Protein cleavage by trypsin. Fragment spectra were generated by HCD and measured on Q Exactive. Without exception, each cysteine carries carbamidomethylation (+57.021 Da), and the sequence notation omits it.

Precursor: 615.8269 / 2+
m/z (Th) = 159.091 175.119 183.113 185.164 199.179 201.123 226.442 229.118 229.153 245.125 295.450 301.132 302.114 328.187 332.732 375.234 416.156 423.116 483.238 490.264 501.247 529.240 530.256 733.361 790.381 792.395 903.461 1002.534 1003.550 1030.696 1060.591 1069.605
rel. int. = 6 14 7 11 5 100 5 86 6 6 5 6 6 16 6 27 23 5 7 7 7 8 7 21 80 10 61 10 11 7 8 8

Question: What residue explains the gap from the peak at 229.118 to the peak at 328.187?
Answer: The two peaks differ by 99.069; this matches valine (V), residue mass 99.068.

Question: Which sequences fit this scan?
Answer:
1) DLVIGGWDISR, confident

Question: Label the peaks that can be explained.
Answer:
m/z 201.123: a2
m/z 229.118: b2
m/z 790.381: y7
m/z 903.461: y8
m/z 375.234: y3
m/z 416.156: internal GGWD
m/z 733.361: y6
m/z 328.187: b3
m/z 175.119: y1
m/z 1002.534: y9
m/z 490.264: y4
m/z 302.114: internal WD
m/z 159.091: imm W
m/z 245.125: y2-NH3

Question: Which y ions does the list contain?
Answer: y1, y3, y4, y6, y7, y8 and y9.